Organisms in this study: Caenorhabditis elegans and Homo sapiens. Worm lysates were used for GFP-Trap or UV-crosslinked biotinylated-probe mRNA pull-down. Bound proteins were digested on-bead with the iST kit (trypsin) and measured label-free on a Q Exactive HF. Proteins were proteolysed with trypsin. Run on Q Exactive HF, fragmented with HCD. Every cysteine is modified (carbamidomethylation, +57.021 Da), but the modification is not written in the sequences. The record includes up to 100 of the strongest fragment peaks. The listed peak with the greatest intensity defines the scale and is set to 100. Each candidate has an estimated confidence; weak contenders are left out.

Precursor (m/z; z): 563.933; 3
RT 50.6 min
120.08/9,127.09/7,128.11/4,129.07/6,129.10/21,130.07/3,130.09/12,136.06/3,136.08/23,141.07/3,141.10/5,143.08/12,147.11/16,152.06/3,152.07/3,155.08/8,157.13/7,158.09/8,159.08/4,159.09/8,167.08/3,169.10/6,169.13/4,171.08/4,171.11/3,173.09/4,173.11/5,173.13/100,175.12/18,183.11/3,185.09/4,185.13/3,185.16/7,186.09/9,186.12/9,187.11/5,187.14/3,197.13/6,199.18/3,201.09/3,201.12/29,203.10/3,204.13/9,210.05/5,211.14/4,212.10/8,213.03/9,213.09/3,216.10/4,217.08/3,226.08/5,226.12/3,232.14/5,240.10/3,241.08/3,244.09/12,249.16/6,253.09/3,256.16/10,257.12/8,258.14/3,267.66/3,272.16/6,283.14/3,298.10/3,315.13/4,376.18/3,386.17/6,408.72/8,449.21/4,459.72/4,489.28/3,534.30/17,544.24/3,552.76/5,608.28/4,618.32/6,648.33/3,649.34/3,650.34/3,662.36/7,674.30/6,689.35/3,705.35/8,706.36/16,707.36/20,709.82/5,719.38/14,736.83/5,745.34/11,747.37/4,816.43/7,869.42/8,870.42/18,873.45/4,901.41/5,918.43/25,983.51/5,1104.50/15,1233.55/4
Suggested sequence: SLAANEWGNEEREGK
Confidence: 0.99
Modifications: none; Cleavages seen: 11 of 14; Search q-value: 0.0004; Source protein: 32 kDa beta-galactoside-binding lectin (lec-1, P36573); Location: 207-221; Cleavage: one end was not made by the enzyme; Order not fixed by the main ion series: S1-L2, G8-N9, R12-E13
Assigned peaks: 147.11 -> y1 | 204.13 -> y2 | 489.28 -> y4 | 618.32 -> y5 | 747.37 -> y6 | 918.43 -> y8 | 459.72 -> y8^2 | 1104.50 -> y9 | 552.76 -> y9^2 | 1233.55 -> y10 | 674.30 -> y11^2 | 709.82 -> y12^2 | 745.34 -> y13^2 | 201.12 -> b2 | 272.16 -> b3 | 129.10 -> y1-H2O | 130.09 -> y1-NH3 | 186.12 -> y2-H2O | 187.11 -> y2-NH3 | 901.41 -> y8-NH3 | 544.24 -> y9-NH3^2 | 608.28 -> y10-H2O^2 | 736.83 -> y13-NH3^2 | 183.11 -> b2-H2O | 173.13 -> a2 | 256.16 -> int(LAA) | 257.12 -> int(AAN) | 315.13 -> int(ANE) | 386.17 -> int(AANE) | 159.09 -> imm. W